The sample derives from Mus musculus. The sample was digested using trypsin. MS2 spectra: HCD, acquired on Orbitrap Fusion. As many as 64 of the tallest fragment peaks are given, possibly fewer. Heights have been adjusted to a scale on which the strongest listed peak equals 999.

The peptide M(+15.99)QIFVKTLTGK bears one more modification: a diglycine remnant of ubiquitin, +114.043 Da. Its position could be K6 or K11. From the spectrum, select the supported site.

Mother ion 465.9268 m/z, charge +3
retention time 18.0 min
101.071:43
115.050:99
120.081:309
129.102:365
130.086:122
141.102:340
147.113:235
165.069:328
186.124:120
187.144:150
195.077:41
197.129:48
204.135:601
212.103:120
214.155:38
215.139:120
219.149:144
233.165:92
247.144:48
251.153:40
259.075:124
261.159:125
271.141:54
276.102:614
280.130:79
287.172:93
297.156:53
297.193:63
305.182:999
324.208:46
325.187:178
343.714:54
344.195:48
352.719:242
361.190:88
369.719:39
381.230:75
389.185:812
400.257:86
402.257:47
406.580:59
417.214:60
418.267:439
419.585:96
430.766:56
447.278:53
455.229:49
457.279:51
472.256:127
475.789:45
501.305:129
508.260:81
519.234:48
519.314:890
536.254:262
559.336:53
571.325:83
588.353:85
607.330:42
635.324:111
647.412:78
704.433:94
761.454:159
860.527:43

Checked against y2 at 204.135, y3 at 305.182 and y5 at 519.314: K6 fits, no fit for K11. Answer: K6 (M(+15.99)QIFVK(+114.04)TLTGK).

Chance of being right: 99%
Labelled peaks:
m/z 101.071: imm Q
m/z 120.081: imm F
m/z 129.102: y1-H2O
m/z 130.086: y1-NH3
m/z 147.113: y1
m/z 186.124: y2-H2O
m/z 187.144: internal-TL-CO
m/z 197.129: internal-TL-H2O
m/z 204.135: y2
m/z 212.103: b2-CH4SO
m/z 215.139: internal-TL
m/z 219.149: internal-FV-CO
m/z 233.165: internal-IF-CO
m/z 247.144: internal-FV
m/z 251.153: y5-H2O(2+)
m/z 259.075: b2-NH3
m/z 261.159: internal-IF
m/z 276.102: b2
m/z 287.172: y3-H2O
m/z 305.182: y3
m/z 325.187: b3-CH4SO
m/z 344.195: internal-K(+114.04)T
m/z 361.190: a3
m/z 381.230: y6(2+)
m/z 389.185: b3
m/z 400.257: y4-H2O
m/z 418.267: y4
m/z 430.766: y7(2+)
m/z 457.279: internal-K(+114.04)TL
m/z 472.256: b4-CH4SO
m/z 501.305: y5-H2O
m/z 508.260: a4
m/z 519.314: y5
m/z 536.254: b4
m/z 571.325: b5-CH4SO
m/z 607.330: a5
m/z 635.324: b5
m/z 761.454: y6
m/z 860.527: y7